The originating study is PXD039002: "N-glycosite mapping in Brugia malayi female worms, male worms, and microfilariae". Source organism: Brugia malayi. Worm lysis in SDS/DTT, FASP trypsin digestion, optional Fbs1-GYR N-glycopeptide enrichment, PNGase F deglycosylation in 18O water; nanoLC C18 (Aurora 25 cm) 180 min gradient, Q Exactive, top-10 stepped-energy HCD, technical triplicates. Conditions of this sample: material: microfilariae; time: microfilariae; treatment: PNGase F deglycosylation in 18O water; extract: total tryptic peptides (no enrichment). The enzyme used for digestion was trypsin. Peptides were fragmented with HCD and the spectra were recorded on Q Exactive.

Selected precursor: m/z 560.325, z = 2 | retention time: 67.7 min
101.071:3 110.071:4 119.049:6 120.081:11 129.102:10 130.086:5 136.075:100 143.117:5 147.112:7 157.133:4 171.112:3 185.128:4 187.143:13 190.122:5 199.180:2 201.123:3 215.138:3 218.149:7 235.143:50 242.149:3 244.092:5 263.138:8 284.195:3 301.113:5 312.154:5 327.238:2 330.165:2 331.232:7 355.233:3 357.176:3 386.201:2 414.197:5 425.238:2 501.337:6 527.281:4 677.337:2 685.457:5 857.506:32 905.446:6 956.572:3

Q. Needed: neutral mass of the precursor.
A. It comes to 1118.635 Da, via (m/z − 1.00728) × 2.

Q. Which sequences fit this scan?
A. YVGDAIGIIAK
Chance of being right: 0.99

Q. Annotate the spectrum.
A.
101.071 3 unknown
110.071 4 unknown
119.049 6 unknown
120.081 11 unknown
129.102 10 y1-18
130.086 5 y1-17
136.075 100 Y immonium
143.117 5 int. IG-28
147.112 7 y1
157.133 4 int. AI-28
171.112 3 int. IG
185.128 4 int. AI
187.143 13 unknown
190.122 5 unknown
199.180 2 unknown
201.123 3 y2-17
215.138 3 unknown
218.149 7 y2
235.143 50 a2
242.149 3 int. AIG
244.092 5 int. GDA
263.138 8 b2
284.195 3 int. IGI
301.113 5 unknown
312.154 5 unknown
327.238 2 unknown
330.165 2 unknown
331.232 7 y3
355.233 3 int. AIGI
357.176 3 int. GDAI
386.201 2 unknown
414.197 5 unknown
425.238 2 unknown
501.337 6 y5
527.281 4 unknown
677.337 2 unknown
685.457 5 y7
857.506 32 y9
905.446 6 unknown
956.572 3 y10

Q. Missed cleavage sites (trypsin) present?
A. The peptide contains none.

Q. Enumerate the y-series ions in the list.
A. y1, y2, y3, y5, y7, y9 and y10.

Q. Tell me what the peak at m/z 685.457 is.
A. The peak at m/z 685.457 is the ion y7, which here means the last 7 residues (AIGIIAK), charge 1+.